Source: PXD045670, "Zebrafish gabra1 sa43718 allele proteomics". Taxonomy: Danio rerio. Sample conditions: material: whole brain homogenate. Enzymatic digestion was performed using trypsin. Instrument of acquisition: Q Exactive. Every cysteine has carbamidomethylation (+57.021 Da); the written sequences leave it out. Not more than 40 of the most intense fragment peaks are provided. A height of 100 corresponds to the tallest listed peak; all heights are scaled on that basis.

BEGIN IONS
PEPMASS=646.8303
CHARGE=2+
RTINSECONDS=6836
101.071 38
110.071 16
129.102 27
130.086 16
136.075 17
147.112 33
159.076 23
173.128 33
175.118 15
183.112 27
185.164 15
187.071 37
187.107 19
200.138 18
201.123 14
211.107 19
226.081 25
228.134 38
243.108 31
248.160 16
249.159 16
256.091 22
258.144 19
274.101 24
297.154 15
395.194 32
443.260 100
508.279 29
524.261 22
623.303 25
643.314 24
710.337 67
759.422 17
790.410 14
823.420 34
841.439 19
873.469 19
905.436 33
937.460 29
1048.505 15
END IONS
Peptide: LNQNLSDIM[Oxidation]TK 0.99
Elemental formula: C53H93N15O20S
Calculated monoisotopic mass: 1291.6442 Da
Cleavages seen: 9 of 10
Neutral mass: 1291.646 Da
Peaks accounted for: 101.07 [immonium Q]; 129.10 [y1-H2O]; 130.09 [y1-NH3]; 147.11 [y1]; 200.14 [a2]; 211.11 [b2-NH3]; 228.13 [b2]; 248.16 [y2]; 395.19 [y3]; 508.28 [y4]; 524.26 [y9-H2O²⁺]; 623.30 [y5]; 710.34 [y6]; 759.42 [y7-CH4SO]; 823.42 [y7]; 873.47 [y8-CH4SO]; 937.46 [y8]